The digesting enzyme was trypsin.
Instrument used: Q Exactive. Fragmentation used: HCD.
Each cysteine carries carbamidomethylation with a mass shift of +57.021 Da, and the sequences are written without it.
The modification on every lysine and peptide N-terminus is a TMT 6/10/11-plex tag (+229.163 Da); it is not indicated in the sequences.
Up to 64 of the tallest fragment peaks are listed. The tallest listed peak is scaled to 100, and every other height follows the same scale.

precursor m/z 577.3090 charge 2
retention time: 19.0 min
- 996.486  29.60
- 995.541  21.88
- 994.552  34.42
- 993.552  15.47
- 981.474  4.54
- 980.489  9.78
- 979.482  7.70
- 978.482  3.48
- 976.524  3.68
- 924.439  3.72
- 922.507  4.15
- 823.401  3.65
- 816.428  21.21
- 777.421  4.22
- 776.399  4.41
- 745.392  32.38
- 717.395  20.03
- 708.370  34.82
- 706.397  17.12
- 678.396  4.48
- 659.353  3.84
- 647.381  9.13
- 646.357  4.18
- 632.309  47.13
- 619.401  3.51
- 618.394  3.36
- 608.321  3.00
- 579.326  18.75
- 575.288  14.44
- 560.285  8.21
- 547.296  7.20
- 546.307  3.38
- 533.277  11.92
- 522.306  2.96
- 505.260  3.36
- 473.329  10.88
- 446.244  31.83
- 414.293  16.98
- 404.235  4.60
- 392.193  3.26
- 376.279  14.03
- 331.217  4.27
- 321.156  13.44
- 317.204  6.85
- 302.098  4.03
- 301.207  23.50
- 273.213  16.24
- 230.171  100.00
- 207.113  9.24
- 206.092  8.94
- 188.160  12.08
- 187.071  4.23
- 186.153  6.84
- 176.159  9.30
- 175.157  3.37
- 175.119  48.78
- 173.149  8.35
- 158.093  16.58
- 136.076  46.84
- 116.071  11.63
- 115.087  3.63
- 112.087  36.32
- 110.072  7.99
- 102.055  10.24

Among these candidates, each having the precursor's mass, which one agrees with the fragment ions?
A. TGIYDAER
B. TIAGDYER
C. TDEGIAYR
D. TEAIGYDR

Option C: TDEGIAYR. Matches among the b and y ions: 4 for A, 4 for B, 12 for C and 4 for D.

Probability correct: 0.99
Peak annotations:
102.055,imm(E)
112.087,imm(R-NH3)
136.076,imm(Y)
158.093,y1-NH3
175.119,y1
230.171,tag ion
302.098,DEG internal
321.156,y2-NH3
331.217,b1
392.193,y3-NH3
446.244,b2
522.306,y4
547.296,a3
575.288,b3
579.326,y5
632.309,b4
708.370,y6
717.395,a5
745.392,b5
816.428,b6
823.401,y7
979.482,b7